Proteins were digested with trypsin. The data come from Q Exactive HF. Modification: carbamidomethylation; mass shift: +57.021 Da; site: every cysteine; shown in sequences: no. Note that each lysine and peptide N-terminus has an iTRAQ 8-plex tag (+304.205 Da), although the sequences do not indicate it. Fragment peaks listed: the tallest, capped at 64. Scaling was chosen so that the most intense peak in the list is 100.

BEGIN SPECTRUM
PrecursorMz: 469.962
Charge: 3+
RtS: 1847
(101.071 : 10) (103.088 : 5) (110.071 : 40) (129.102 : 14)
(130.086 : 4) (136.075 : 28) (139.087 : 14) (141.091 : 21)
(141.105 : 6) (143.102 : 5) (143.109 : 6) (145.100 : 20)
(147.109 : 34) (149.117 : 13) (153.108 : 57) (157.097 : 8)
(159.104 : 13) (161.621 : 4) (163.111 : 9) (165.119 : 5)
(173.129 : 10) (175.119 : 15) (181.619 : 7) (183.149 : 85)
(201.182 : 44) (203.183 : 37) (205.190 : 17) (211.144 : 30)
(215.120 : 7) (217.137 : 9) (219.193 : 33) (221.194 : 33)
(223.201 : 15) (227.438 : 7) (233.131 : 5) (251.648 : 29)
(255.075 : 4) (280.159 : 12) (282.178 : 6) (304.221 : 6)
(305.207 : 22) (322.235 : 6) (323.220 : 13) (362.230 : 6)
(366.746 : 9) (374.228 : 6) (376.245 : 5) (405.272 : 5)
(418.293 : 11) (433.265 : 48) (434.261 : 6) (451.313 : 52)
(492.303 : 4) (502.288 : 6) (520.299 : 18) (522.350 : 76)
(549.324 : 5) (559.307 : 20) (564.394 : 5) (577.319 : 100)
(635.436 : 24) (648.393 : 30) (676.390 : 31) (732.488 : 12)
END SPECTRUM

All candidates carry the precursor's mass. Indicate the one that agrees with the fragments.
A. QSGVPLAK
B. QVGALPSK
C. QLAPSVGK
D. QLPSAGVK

(A)

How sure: 0.99
Assignments: 101.071 is immonium Q; 282.178 is internal-PLA; 305.207 is whole tag; 366.746 is y4++; 405.272 is a1+; 433.265 is b1+; 451.313 is y1+; 492.303 is a2+; 502.288 is b2-H2O+; 520.299 is b2+; 522.350 is y2+; 549.324 is a3+; 559.307 is b3-H2O+; 577.319 is b3+; 635.436 is y3+; 648.393 is a4+; 676.390 is b4+; 732.488 is y4+